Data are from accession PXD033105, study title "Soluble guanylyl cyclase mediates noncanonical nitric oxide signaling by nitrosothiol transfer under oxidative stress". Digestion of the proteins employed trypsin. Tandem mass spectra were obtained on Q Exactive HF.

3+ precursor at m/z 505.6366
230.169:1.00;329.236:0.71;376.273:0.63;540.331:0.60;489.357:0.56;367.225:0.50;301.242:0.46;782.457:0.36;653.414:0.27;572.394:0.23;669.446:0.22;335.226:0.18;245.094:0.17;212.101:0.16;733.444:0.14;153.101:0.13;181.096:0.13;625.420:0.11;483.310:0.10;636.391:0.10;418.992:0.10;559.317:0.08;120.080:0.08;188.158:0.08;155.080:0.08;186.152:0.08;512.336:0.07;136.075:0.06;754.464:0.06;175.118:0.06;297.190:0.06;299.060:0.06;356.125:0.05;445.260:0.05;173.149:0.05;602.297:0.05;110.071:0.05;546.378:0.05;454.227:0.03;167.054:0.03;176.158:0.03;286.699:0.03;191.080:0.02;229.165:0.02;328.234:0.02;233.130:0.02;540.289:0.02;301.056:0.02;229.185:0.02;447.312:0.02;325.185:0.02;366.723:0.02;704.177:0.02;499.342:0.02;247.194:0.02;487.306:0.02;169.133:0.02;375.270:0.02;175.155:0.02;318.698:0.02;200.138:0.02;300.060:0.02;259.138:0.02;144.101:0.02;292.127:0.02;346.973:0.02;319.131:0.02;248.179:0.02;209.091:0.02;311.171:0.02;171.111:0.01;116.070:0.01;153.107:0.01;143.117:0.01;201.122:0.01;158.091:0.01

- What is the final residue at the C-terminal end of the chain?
  Lysine (K)

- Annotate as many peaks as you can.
  376.273 [y1+], 489.357 [y2+], 636.391 [y3+], 318.698 [y3++], 733.444 [y4+], 367.225 [y4++], 329.236 [b1+], 483.310 [b3+], 540.331 [b4+], 653.414 [b5+], 782.457 [b6+], 572.394 [y3-CH4SO+], 286.699 [y3-CH4SO++], 669.446 [y4-CH4SO+], 335.226 [y4-CH4SO++], 301.242 [a1+], 512.336 [a4+], 625.420 [a5+], 754.464 [a6+], 143.117 [int(GI-CO)], 155.080 [int(PG)], 171.111 [int(GI)], 212.101 [int(PGG)], 245.094 [int(PM[Oxidation])], 325.185 [int(PGGI)], 454.227 [int(PGGIE)], 230.169 [tag ion]

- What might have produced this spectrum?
  [TMT6plex]-VPGGIEPM[Oxidation]LK[TMT6plex] - 99%